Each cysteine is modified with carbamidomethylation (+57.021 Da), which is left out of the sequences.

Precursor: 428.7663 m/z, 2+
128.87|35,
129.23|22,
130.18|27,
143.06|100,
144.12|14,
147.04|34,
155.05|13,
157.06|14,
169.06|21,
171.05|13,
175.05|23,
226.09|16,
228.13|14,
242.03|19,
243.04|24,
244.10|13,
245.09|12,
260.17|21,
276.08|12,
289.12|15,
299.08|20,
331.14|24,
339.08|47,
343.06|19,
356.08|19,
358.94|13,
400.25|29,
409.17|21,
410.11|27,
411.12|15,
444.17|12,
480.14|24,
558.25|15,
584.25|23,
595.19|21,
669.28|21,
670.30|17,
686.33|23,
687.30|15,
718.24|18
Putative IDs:
* GIQNLALK (firm)
PTMs: none | Molecular formula: C38H69N11O11 | Mass error: +0.3 ppm | Share of listed intensity explained: 35% | Backbone bonds with an ion: 7 of 7 | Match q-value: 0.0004 | Protein match: Methyltransferase type 12 (Tery_2206, Q112Y9) | Measured neutral mass: 855.518 Da | Residues whose order the peaks leave open: none
What each peak is: 143.06 = a2; 147.04 = y1; 400.25 = y7(2+); 331.14 = y3; 686.33 = y6; 260.17 = y2; 669.28 = y6-NH3; 299.08 = b3; 558.25 = y5; 171.05 = b2; 444.17 = y4

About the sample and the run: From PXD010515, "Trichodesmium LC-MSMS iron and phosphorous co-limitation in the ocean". Organism(s): Trichodesmium erythraeum IMS101. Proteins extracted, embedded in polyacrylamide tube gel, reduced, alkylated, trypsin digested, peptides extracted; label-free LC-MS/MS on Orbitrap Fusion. Sample details: strain: IMS101. Peptides were generated by digestion with trypsin. Data acquired on Orbitrap Fusion. The fragment scans are low resolution (about ±0.5 m/z).